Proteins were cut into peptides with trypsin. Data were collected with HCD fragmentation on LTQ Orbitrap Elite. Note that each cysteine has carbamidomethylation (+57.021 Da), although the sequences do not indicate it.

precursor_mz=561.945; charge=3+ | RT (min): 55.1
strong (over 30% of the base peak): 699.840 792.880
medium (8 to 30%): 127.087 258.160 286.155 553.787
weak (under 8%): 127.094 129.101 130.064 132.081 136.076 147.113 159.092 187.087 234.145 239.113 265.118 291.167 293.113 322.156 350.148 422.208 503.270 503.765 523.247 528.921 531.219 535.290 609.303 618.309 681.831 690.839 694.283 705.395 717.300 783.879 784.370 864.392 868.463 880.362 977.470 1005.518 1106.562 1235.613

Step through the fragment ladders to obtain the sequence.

Precursor record: m/z 561.945 | charge 3+ | neutral mass 1682.813 Da.

We read the y series from the C-terminus, starting from water plus a proton (19.018):
y1 147.113: +128.095 = K
y2 234.145: +87.032 = S
y3 291.167: +57.022 = G
y4 422.208: +131.041 = M
y5 535.290: +113.082 = L/I
y7 705.395: +170.105 = perhaps A + V, or G + L/I (order unknown)
y8 868.463: +163.068 = Y
y9 1005.518: +137.055 = H
y10 1106.562: +101.044 = T
y11 1235.613: +129.051 = E
Remainder from the last y ion to MH+: 448.21 = an unassigned stretch

Putting the steps together: [448.21 Da]ETHY[170.105 Da]LMGSK. This is not a full sequence. Mass does not tell L from I, so L stands for either.

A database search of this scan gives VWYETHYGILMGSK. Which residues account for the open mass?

The gap of 448.21 is VWY, calculated 448.211.
The gap of 170.105 is GI, calculated 170.106.
Whole peptide: calculated 1682.813 Da, measured 1682.813.

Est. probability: 99%
Explained peaks: y12²⁺ 699.840 | y13²⁺ 792.880 | a2 258.160 | b2 286.155 | y10²⁺ 553.787 | y7 705.395 | y8 868.463 | y11²⁺ 618.309 | y12-H2O²⁺ 690.839 | immonium W 159.092 | y3 291.167 | y10 1106.562 | y13-NH3²⁺ 784.370 | y11-H2O²⁺ 609.303 | y4 422.208 | y5 535.290 | y9 1005.518 | y13³⁺ 528.921 | internal YETH 531.219 | internal YE 293.113 | immonium Y 136.076 | internal WY-CO 322.156 | internal YE-CO 265.118 | y13-H2O²⁺ 783.879 | y2 234.145 | y11 1235.613 | y1 147.113 | internal WY 350.148 | y1-H2O 129.101 | internal TH 239.113